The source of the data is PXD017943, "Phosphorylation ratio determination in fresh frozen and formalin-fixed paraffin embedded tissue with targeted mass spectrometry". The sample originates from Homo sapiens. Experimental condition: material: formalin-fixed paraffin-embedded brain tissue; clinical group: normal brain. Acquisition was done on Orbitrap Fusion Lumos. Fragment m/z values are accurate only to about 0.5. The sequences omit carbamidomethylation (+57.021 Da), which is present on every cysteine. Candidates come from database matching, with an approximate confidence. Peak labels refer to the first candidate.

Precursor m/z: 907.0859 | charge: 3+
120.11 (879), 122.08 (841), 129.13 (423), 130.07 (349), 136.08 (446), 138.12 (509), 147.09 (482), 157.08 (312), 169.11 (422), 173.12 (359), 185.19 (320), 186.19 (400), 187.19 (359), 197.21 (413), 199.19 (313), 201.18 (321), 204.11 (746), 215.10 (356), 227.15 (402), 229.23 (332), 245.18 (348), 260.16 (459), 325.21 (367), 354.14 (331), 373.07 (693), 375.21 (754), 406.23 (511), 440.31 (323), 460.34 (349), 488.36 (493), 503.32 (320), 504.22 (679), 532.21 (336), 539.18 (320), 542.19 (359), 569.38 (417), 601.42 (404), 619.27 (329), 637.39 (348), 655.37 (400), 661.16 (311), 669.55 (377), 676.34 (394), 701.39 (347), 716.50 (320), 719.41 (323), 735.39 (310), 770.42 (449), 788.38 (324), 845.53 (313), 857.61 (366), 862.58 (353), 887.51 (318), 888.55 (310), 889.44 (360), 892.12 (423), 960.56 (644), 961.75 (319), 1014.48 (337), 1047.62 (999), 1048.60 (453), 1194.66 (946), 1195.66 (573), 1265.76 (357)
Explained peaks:
| m/z | ion |
|---|---|
| 147.09 | y1 |
| 260.16 | y2 |
| 375.21 | y3 |
| 488.36 | y4 |
| 601.42 | y5 |
| 716.50 | y6 |
| 845.53 | y7 |
| 960.56 | y8 |
| 1047.62 | y9 |
| 1194.66 | y10 |
| 1265.76 | y11 |
| 354.14 | b3 |
| 129.13 | y1-H2O |
| 619.27 | b6-H2O |
| 1014.48 | b11-H3PO4 |
| 120.11 | imm. F |
| 961.75 | y8 iso1 |
| 1048.60 | y9 iso1 |
| 1195.66 | y10 iso1 |
Candidate peptides: {"EGS(ph)PVSGSSPFQLTAFSDEDIIDLK": "55%", "EGSPVSGSS(ph)PFQLTAFSDEDIIDLK": "30%", "EGSPVSGSSPFQLT(ph)AFSDEDIIDLK": "10%"}
These differ only in where the modification sits.
Source protein: GTPase-activating Rap/Ran-GAP domain-like protein 3 (GARNL3, Q5VVW2); Residues: 989-1013; Taxon: Homo sapiens